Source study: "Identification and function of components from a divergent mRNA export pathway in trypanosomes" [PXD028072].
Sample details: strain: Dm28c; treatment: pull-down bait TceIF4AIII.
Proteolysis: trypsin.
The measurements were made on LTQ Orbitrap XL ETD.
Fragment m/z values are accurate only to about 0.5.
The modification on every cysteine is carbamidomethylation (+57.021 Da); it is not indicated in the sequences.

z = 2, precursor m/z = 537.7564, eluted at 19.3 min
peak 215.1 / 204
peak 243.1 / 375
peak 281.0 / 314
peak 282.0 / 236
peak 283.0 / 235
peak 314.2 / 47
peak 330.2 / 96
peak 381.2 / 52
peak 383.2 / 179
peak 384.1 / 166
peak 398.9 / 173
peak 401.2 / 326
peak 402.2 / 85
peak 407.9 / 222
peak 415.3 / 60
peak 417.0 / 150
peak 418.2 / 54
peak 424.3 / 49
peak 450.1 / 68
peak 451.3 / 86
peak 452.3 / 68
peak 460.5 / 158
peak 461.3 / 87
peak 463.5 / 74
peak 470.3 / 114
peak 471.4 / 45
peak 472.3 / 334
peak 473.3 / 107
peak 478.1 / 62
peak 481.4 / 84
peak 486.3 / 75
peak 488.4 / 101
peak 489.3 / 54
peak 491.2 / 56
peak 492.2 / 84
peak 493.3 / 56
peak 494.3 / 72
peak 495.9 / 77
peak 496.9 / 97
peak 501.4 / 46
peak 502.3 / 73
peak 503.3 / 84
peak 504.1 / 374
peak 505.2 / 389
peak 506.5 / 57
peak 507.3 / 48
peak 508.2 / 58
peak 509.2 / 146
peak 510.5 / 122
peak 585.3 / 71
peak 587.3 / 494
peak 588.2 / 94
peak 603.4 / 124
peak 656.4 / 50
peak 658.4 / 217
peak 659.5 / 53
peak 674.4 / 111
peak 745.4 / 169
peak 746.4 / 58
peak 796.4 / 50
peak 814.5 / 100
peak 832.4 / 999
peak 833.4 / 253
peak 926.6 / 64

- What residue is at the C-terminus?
  Arginine, written R.

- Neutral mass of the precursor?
  1073.498 Da, where the mass equals 2 times (m/z − 1.00728).

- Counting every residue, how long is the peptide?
  A total of 10 residues.

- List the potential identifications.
  1) LESSADAPER 0.99

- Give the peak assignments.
  832.4 [y8], 587.3 [y5], 243.1 [b2], 472.3 [y4], 401.2 [y3], 833.4 [y8 isotope], 658.4 [y6], 215.1 [a2], 745.4 [y7], 417.0 [y8++], 603.4 [b6], 470.3 [b5-H2O], 674.4 [b7], 473.3 [y4 isotope], 488.4 [b5], 330.2 [b3], 588.2 [y5 isotope], 402.2 [y3 isotope], 481.4 [y9++], 585.3 [b6-H2O], 746.4 [y7 isotope], 659.5 [y6 isotope], 656.4 [b7-H2O], 471.4 [b5-H2O isotope]

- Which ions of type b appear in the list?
  b2, b3, b5, b6 and b7.